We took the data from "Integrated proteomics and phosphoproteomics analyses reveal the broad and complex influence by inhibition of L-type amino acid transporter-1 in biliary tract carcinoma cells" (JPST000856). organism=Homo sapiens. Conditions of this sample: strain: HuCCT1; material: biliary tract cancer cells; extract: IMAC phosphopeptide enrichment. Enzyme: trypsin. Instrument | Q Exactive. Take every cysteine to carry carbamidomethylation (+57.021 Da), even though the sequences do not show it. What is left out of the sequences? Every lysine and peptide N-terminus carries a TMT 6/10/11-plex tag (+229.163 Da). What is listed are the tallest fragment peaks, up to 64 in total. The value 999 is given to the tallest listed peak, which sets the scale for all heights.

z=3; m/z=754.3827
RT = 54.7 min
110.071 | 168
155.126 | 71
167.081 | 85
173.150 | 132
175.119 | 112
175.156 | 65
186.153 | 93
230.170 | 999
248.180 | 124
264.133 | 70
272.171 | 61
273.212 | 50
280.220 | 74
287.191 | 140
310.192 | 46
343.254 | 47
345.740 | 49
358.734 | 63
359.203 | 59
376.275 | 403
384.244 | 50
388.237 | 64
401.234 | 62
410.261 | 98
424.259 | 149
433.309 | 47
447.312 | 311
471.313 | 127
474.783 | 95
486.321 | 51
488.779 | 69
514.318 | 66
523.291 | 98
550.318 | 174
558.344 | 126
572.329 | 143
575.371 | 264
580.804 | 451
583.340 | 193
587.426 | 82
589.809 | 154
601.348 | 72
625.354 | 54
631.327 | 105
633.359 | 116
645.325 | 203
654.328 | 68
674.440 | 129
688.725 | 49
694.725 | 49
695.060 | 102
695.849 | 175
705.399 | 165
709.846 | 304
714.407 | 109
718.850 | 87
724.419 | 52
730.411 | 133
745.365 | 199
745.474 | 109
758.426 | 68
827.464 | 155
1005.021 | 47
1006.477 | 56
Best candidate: KMEES(ph)DEEAVQAK
Certainty: 0.99
Could also be: none
Mods: phosphorylation on S5 | Chemical formula: C84[13C]12H161N19[15N]3O35PS | Calculated monoisotopic mass: 2260.1267 Da | Bond coverage: 8 of 12 | Neutral mass: 2260.126 Da
Fragment ions: {"tag ion": 230.170, "y1": 376.275, "b3^2+": 424.259, "y2": 447.312, "b4^2+": 488.779, "b5-H3PO4^2+": 523.291, "y3-NH3": 558.344, "y3": 575.371, "b6-H3PO4^2+": 580.804, "b1": 587.426, "b7-H3PO4^2+": 645.325, "y4": 674.440, "b8-H3PO4^2+": 709.846, "b9-H3PO4^2+": 745.365, "y5": 745.474}